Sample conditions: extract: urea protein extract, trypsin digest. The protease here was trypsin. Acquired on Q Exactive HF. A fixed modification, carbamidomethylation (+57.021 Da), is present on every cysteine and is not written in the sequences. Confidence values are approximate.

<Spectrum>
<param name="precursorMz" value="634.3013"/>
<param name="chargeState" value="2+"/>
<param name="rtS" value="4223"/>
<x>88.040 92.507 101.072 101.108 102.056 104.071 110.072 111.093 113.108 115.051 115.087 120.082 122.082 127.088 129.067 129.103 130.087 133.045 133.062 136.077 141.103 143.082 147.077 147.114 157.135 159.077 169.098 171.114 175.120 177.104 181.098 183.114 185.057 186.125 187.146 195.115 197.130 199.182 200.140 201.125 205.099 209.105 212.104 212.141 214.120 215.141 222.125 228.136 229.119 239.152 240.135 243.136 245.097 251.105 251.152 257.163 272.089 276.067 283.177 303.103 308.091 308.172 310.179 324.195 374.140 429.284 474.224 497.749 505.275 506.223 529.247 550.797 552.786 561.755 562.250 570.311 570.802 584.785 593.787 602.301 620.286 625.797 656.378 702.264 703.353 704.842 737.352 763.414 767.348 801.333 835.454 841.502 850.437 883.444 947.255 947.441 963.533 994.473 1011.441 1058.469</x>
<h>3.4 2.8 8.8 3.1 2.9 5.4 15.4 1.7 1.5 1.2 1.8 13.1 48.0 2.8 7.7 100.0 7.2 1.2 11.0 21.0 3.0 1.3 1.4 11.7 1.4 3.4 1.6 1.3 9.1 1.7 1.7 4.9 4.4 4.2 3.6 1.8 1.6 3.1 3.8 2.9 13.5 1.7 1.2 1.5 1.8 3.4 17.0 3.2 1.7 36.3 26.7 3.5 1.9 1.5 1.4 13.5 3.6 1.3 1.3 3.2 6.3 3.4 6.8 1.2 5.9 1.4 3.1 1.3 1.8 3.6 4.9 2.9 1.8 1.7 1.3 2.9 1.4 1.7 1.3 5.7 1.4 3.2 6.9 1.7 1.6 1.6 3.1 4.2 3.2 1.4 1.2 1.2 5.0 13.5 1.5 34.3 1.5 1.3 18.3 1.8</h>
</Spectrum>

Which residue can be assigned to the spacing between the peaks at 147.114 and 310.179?
Difference 163.065, in line with tyrosine (Y) (residue mass 163.063).

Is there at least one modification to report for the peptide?
Yes, the peptide is modified: oxidation on M4 and oxidation on M6.

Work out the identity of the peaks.
101.07 -> Imm-Q | 101.11 -> a1 | 120.08 -> Imm-F | 129.10 -> y1-H2O | 130.09 -> y1-NH3 | 136.08 -> Imm-Y | 147.11 -> y1 | 239.15 -> b2-H2O | 240.14 -> b2-NH3 | 257.16 -> b2 | 310.18 -> y2 | 474.22 -> y7-CH4SO++ | 506.22 -> y7++ | 602.30 -> precursor-CH4SO++ | 620.29 -> y4 | 702.26 -> int. PM[Oxidation]FM[Oxidation]Y | 703.35 -> y5-CH4SO | 767.35 -> y5 | 947.44 -> y7-CH4SO | 1011.44 -> y7

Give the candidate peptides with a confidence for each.
1. KQPM[Oxidation]FM[Oxidation]YYK - 99%

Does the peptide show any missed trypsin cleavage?
Yes, 1; the enzyme did not cut after K1.

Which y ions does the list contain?
y1, y2, y4, y5 and y7.

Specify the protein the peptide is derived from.
Putative vitellogenin-1 (A0A4D5RGV6, Ixodes scapularis), residues 883 to 891; the same sequence is also encoded elsewhere (other genes: 2).

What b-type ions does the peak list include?
b2.